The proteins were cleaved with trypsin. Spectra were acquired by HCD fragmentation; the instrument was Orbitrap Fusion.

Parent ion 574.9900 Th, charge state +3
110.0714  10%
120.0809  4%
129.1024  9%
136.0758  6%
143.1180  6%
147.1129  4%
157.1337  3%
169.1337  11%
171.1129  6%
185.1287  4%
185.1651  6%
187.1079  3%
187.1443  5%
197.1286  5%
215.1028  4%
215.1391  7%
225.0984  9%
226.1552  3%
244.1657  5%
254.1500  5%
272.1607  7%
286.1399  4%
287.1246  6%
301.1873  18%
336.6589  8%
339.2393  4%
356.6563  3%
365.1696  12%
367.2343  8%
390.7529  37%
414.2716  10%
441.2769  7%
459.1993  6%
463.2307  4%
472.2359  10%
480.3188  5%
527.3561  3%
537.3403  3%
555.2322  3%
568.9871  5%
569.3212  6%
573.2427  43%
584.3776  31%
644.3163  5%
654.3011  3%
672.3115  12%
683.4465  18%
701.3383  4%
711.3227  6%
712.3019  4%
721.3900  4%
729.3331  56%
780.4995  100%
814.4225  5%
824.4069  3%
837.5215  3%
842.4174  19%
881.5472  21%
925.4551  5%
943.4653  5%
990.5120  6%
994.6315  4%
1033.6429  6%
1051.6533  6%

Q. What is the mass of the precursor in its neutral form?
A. 1721.948 Da, which is the difference m/z − 1.00728 multiplied by 3.

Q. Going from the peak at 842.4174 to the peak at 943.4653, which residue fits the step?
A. The residue matching the gap of 101.0479 is threonine (T), residue mass 101.0477.

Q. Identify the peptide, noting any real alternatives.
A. HSSFNVGLTPVGLIGPK - 99%

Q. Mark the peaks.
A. 110.0714 imm. H; 120.0809 imm. F; 129.1024 y1-H2O; 143.1180 GL-CO internal; 147.1129 y1; 169.1337 PV-CO internal; 171.1129 GL internal; 187.1443 LT-CO internal; 197.1286 PV internal; 215.1391 LT internal; 225.0984 b2; 226.1552 y2-H2O; 244.1657 y2; 254.1500 PVG internal; 272.1607 GLT internal; 287.1246 b5++; 301.1873 y3; 336.6589 b6++; 356.6563 b7-NH3++; 365.1696 b7++; 367.2343 PVGL internal; 390.7529 y8++; 414.2716 y4; 441.2769 y9++; 459.1993 b4; 463.2307 b9-H2O++; 472.2359 b9++; 480.3188 PVGLI internal; 527.3561 y5; 537.3403 PVGLIG internal; 555.2322 b5-H2O; 568.9871 precursor-H2O+++; 569.3212 precursor-H2O+++ isotope; 573.2427 b5; 584.3776 y6; 644.3163 a6; 654.3011 b6-H2O; 672.3115 b6; 683.4465 y7; 701.3383 a7; 711.3227 b7-H2O; 712.3019 b7-NH3; 729.3331 b7; 780.4995 y8; 814.4225 a8; 824.4069 b8-H2O; 842.4174 b8; 881.5472 y9; 925.4551 b9-H2O; 943.4653 b9; 994.6315 y10; 1033.6429 y11-H2O; 1051.6533 y11

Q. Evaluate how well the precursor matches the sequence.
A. By calculation the m/z is 574.9894, which means an error of +1.0 ppm.